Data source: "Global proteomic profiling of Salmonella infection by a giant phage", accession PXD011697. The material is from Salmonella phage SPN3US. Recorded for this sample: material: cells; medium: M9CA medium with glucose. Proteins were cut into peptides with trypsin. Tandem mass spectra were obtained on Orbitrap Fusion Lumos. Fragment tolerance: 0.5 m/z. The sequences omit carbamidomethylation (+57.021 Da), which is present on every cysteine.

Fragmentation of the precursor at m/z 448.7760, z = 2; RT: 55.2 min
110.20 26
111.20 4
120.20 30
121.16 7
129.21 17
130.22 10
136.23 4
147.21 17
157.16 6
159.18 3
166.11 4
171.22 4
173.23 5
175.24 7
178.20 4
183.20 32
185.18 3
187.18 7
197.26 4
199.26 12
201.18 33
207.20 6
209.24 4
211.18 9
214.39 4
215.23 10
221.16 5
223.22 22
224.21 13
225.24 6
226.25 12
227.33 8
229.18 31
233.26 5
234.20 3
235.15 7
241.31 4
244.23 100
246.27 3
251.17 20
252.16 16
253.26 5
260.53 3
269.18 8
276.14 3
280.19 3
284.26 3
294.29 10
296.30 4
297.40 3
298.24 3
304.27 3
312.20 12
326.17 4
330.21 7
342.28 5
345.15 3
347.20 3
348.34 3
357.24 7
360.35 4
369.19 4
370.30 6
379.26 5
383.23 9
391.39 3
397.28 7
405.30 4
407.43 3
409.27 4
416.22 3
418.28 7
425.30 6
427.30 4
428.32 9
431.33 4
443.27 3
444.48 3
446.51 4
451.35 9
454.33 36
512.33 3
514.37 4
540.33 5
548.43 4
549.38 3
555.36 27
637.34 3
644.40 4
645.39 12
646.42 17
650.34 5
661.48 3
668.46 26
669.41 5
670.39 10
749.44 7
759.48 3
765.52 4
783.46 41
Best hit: LDITPIPK
Probability: 0.65
Also possible: LDITPLPK (confidence 0.35)
I/L variants: identical fragment masses.
Matched peaks (top candidate): 129.21 y1-H2O, 147.21 y1, 201.18 a2, 211.18 b2-H2O, 226.25 y2-H2O, 229.18 b2, 244.23 y2, 342.28 b3, 357.24 y3, 425.30 b4-H2O, 443.27 b4, 454.33 y4, 540.33 b5, 555.36 y5, 668.46 y6, 669.41 y6 13C, 765.52 y7-H2O, 783.46 y7